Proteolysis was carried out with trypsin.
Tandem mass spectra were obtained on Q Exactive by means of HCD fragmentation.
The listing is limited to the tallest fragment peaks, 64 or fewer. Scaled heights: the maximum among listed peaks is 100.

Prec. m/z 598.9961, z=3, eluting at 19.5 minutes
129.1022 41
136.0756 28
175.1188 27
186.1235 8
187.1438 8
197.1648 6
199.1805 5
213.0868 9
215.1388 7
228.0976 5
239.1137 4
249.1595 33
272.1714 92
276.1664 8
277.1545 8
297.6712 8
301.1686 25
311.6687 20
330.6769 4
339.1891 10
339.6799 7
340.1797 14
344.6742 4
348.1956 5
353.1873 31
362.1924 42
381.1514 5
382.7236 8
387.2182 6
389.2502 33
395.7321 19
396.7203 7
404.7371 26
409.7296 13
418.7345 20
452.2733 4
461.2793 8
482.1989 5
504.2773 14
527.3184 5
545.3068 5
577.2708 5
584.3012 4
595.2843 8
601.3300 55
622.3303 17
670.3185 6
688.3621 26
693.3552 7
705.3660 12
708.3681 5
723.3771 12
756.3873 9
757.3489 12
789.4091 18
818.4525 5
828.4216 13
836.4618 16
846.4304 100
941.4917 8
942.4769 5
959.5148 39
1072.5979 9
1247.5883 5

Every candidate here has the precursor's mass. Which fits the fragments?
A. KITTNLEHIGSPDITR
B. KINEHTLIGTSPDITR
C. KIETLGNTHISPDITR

B
Matched fragment ions of the b and y series: 7 for A, 17 for B and 7 for C.

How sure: 0.99
Marked peaks: y1 at 175.1188, y2 at 276.1664, y3 at 389.2502, y4 at 504.2773, y5 at 601.3300, y5++ at 301.1686, y6 at 688.3621, y7 at 789.4091, y8 at 846.4304, y9 at 959.5148, y10 at 1072.5979, b5 at 622.3303, b5++ at 311.6687, b6 at 723.3771, b6++ at 362.1924, b7 at 836.4618, b7++ at 418.7345, y3-H2O++ at 186.1235, y5-NH3 at 584.3012, y8-H2O at 828.4216, b6-H2O at 705.3660, b6-H2O++ at 353.1873, b7-H2O at 818.4525, b7-H2O++ at 409.7296, b10-H2O++ at 545.3068, int. TL-CO at 187.1438, int. PD at 213.0868, int. TL at 215.1388, int. HT at 239.1137, int. NEH at 381.1514, int. NEHT at 482.1989